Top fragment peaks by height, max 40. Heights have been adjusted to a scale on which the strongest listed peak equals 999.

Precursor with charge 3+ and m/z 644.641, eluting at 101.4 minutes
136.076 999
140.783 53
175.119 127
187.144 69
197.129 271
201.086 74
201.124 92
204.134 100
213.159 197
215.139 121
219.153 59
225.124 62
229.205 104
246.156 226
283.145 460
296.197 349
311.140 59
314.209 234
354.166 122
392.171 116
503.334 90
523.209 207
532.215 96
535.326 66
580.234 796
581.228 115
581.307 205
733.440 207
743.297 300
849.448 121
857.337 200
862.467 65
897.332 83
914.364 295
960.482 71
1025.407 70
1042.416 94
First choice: ITVLVGGSYGAGNYGMC[Carbamidomethyl]GR
Est. probability: 0.99
Not ruled out: nothing close
Modifications: carbamidomethylation on C17
Molecular formula: C82H130N24O26S2
Calculated monoisotopic mass: 1930.9030 Da
Matched intensity: 66%
Backbone bonds with an ion: 10 of 18
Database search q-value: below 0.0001
From protein: Probable methylcrotonoyl-CoA carboxylase beta chain, mitochondrial (mccc-2, P34385)
Taxon: Caenorhabditis elegans
Neutral mass: 1930.901 Da
Order taken from the database: I1-T2, L4-Y9, G10-A11, C17-G18
Peaks accounted for: y1 = 175.119, y3 = 392.171, y4 = 523.209, y5 = 580.234, y6 = 743.297, y7 = 857.337, y8 = 914.364, y10 = 1042.416, b2 = 215.139, b3 = 314.209, y8-17 = 897.332, y10-17 = 1025.407, b2-18 = 197.129, b3-18 = 296.197, a2 = 187.144, internal TV = 201.124, internal VL = 213.159, Imm-Y = 136.076

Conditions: Species: Caenorhabditis elegans. Conditions of this sample: material: whole animals, neuronal proteins labelled by TurboID; genotype: pan-neuronal pkc-1(A160E) gain of function; pan-neuronal TurboID; time: young adult; extract: streptavidin-enriched proteins, total peptides. Proteins were digested with trypsin. For these measurements the instrument was Q Exactive HF and fragmentation was done by HCD.